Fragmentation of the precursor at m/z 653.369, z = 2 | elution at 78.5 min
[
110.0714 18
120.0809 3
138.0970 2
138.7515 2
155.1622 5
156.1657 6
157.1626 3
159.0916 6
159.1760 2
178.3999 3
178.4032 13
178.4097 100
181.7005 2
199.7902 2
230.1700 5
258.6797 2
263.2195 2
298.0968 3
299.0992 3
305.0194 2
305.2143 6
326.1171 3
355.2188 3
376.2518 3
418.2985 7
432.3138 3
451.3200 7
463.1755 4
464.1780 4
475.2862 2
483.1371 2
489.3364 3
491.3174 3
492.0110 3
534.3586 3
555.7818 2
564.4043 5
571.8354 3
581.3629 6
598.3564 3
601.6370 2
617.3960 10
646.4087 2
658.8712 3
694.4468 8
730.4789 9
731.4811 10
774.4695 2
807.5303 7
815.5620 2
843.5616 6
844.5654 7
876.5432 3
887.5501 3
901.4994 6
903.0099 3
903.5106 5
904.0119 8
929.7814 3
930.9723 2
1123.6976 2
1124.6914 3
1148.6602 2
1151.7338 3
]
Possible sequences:
#1 [+304.2071]-ALQLLHC[+57.0215]F (0.70)
#2 none of these (0.30)
Fragment assignments: 326.1171 is y2; 463.1755 is y3; 376.2518 is b1; 489.3364 is b2; 617.3960 is b3; 730.4789 is b4; 843.5616 is b5; 110.0714 is imm. H; 120.0809 is imm. F; 305.2143 is intact tag

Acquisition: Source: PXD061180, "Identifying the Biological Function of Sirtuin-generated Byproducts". Organism: Homo sapiens. Recorded for this sample: strain: HCT116; material: cell lysate; extract: soluble fraction after 48-58 °C heat gradient; multiplexed treatments: water control, O-acetyl-ADP-ribose, ADP-ribose, nicotinamide, NAD, AMP (1 mM each). Enzymatic digestion was performed using trypsin. Fragmentation by HCD; spectra measured on Orbitrap Fusion Lumos.